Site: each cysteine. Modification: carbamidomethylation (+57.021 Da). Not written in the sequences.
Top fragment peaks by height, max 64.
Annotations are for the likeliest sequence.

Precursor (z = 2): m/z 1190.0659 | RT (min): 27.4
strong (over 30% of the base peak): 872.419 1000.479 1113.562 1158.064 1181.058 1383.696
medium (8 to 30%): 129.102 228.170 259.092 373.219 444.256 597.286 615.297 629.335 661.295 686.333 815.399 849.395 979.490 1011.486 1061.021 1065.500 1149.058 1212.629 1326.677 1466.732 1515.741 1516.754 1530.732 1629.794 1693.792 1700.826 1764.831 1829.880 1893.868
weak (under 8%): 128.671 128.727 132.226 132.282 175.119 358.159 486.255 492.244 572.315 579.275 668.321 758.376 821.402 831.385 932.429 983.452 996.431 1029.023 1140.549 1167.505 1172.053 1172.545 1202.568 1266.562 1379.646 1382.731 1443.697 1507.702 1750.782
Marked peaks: prec-CH4SO^2+ at 1158.064; y9 at 872.419; y11 at 1113.562; y14 at 1383.696; prec-H2O^2+ at 1181.058; y10 at 1000.479; y3 at 373.219; y15-CH4SO at 1466.732; b6 at 686.333; y6 at 629.335; y17 at 1764.831; y15 at 1530.732; y16 at 1693.792; y19^2+ at 1011.486; b5 at 615.297; y16-CH4SO at 1629.794; b5-H2O at 597.286; y20^2+ at 1061.021; y17-CH4SO at 1700.826; b2 at 259.092; y12 at 1212.629; y4 at 444.256; y18 at 1893.868; y18-CH4SO at 1829.880; y19-CH4SO^2+ at 979.490; b7 at 849.395; int. VK at 228.170; y13 at 1326.677; y8 at 815.399; b11 at 1266.562; b3 at 358.159; a7 at 821.402; b8-CH4SO at 932.429; b7-H2O at 831.385; b13 at 1507.702; y7 at 758.376; b12 at 1379.646; b4 at 486.255; b6-H2O at 668.321; y20-CH4SO^2+ at 1029.023; int. KEAY at 492.244; y1 at 175.119; b8 at 996.431; y10-NH3 at 983.452; b11-CH4SO at 1202.568; y5 at 572.315; b10 at 1167.505; b16 at 1750.782
Assignment: EEVKEAYM[Oxidation]GNVLQGGEGQAPTR (prob. 99%)
Calculated mass: 2378.1172 Da | Precursor mass error: +0.0 ppm | Matched intensity: 84% | Backbone bonds with an ion: 19 of 21 | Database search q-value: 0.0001 | Protein's organism: Homo sapiens

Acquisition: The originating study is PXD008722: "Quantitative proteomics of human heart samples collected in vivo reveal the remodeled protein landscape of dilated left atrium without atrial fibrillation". The analysed material came from Homo sapiens. Sample conditions: material: right atrium biopsy; clinical group: mitral valve regurgitation; fraction: 5. The proteins had been digested by trypsin. These are HCD spectra acquired on Q Exactive.